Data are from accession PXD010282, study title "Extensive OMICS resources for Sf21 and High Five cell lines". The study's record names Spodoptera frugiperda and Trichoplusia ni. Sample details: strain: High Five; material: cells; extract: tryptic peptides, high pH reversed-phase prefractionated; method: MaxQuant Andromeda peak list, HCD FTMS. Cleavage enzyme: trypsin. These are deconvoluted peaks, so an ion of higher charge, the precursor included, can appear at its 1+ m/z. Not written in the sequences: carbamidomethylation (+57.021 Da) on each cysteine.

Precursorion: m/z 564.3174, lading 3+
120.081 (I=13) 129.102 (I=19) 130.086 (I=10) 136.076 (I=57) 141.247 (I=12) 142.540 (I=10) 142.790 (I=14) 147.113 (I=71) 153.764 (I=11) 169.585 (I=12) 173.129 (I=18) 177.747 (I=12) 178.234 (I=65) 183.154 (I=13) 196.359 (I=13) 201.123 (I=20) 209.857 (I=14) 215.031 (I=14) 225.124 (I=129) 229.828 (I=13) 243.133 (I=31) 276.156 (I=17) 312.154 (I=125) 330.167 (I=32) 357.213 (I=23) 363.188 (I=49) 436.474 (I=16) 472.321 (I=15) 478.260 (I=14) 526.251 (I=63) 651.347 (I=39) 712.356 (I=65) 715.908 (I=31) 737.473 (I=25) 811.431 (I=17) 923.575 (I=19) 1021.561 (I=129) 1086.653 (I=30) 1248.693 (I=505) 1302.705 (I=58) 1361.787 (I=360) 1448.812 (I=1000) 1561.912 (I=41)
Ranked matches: {"[Acetyl]-SLSIARPLVSVYSEK": 0.99}
Molecular formula: C76H127N19O24
Precursor error: +0.1 ppm
Matched intensity: 86%
Bonds covered: 11 of 14
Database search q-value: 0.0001
Taxon: Trichoplusia ni
Order not shown by the fragments: A5-R6, P7-L8, S10-V11
Labelled peaks:
  129.102 y1-H2O
  130.086 y1-NH3
  136.076 immonium Y
  147.113 y1
  173.129 internal LS-CO
  201.123 internal LS
  225.124 b2-H2O
  243.133 b2
  276.156 y2
  312.154 b3-H2O
  330.167 b3
  363.188 y3
  526.251 y4
  712.356 y6
  715.908 y13-H2O++
  811.431 y7
  1021.561 y9
  1248.693 y11
  1361.787 y12
  1448.812 y13
  1561.912 y14